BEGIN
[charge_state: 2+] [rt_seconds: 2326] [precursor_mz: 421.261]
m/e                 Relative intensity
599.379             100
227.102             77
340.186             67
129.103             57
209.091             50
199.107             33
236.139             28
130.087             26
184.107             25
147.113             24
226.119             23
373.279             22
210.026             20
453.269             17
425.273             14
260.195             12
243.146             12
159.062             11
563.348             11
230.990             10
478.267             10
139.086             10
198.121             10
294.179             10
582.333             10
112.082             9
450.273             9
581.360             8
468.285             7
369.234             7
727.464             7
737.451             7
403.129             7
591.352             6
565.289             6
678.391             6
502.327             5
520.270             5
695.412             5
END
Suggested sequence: NKPELLK
Match confidence: 0.99
Monoisotopic mass: 840.5069 Da
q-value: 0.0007
Observed mass: 840.507 Da
Residues whose order the peaks leave open: none
Fragment ions:
  147.113 y1
  260.195 y2
  373.279 y3
  502.327 y4
  599.379 y5
  727.464 y6
  243.146 b2
  582.333 b5
  695.412 b6
  129.103 y1-H2O
  130.087 y1-NH3
  581.360 y5-H2O
  226.119 b2-NH3
  678.391 b6-NH3
  340.186 PEL internal
  453.269 PELL internal
  468.285 KPEL internal

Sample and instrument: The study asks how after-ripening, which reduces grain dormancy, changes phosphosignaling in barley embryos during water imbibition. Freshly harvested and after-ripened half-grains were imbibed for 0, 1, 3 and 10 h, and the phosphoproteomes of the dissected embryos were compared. Recorded for this sample: organism: Hordeum vulgare; strain: Golden Promise; material: embryo; extract: phosphopeptide enrichment (HAMMOC, titania). Proteolysis was carried out with trypsin. Run on TripleTOF 5600.